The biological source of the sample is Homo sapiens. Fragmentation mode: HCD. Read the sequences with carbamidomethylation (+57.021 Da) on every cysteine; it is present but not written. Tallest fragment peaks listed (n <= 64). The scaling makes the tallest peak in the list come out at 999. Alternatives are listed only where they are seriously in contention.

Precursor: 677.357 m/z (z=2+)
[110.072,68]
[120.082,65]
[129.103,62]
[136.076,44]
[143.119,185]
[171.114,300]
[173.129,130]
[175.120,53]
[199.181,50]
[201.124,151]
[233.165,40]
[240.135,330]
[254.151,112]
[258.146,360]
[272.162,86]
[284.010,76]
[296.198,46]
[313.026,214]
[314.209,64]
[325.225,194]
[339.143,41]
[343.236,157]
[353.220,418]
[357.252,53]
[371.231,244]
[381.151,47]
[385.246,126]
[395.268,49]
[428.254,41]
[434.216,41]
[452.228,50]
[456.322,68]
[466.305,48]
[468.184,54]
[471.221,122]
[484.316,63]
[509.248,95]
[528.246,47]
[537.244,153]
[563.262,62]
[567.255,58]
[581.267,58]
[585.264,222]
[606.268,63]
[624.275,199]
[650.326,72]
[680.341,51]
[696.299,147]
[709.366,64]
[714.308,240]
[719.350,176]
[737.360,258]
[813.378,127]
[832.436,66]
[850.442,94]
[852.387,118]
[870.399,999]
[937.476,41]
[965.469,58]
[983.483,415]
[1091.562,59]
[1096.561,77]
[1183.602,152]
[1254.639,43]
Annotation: 471.221 = y4, 528.246 = y5, 585.264 = y6, 714.308 = y7, 813.378 = y8, 870.399 = y9, 983.483 = y10, 1096.561 = y11, 1183.602 = y12, 1254.639 = y13, 171.114 = b2, 258.146 = b3, 371.231 = b4, 484.316 = b5, 567.255 = y6-H2O, 696.299 = y7-H2O, 852.387 = y9-H2O, 965.469 = y10-H2O, 240.135 = b3-H2O, 353.220 = b4-H2O, 466.305 = b5-H2O, 143.119 = a2, 343.236 = a4, 456.322 = a5, 173.129 = int. SL-CO, 201.124 = int. SL, 254.151 = int. ASL-H2O, 272.162 = int. ASL, 296.198 = int. SLI-H2O, 314.209 = int. SLI, 339.143 = int. GGHS, 381.151 = int. EGGH, 385.246 = int. ASLI, 110.072 = imm H
Sequence: VASLIGVEGGHSID
How sure: secure
Other candidates: none
Mods: none
Formula: C58H96N16O21
Calculated mass: 1352.6936 Da
Cleavages seen: 10 of 13
Source protein: Dipeptidase 1 (DPEP1, P16444)
Residues: 134-147